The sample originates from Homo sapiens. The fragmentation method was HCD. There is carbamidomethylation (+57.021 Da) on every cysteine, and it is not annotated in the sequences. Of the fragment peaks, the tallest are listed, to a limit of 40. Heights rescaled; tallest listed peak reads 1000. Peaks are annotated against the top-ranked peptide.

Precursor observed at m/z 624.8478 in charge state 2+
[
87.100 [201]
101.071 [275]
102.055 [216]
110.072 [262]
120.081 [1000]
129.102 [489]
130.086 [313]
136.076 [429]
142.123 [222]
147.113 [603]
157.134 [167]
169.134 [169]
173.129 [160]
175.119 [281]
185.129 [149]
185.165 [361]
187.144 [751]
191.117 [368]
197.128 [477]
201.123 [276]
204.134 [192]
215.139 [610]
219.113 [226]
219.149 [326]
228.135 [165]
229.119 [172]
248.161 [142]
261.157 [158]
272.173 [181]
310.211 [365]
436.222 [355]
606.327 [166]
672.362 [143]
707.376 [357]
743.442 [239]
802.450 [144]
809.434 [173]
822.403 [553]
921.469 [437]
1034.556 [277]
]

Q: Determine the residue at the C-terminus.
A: K, that is, lysine.

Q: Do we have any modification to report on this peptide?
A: Yes. Modification list: deamidation on N5.

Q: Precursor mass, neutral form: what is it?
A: It comes to 1247.681 Da, via (m/z − 1.00728) × 2.

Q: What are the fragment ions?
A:
  147.113 y(1)
  248.161 y(2)
  436.222 y(4)
  606.327 y(6)
  707.376 y(7)
  822.403 y(8)
  921.469 y(9)
  1034.556 y(10)
  215.139 b(2)
  129.102 y(1)-H2O
  130.086 y(1)-NH3
  197.128 b(2)-H2O
  310.211 b(3)-H2O
  187.144 a(2)
  228.135 int(GIG)

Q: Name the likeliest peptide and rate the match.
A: LTLVN[+0.9840]TGIGMTK, 0.99

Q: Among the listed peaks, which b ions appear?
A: b2.

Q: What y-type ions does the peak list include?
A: y1, y2, y4, y6, y7, y8, y9 and y10.

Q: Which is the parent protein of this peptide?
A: Putative heat shock protein HSP 90-beta 4 (HSP90AB4P, Q58FF6), residues 60 to 71.

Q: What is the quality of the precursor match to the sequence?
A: By calculation the m/z is 624.8470, which means an error of +1.2 ppm.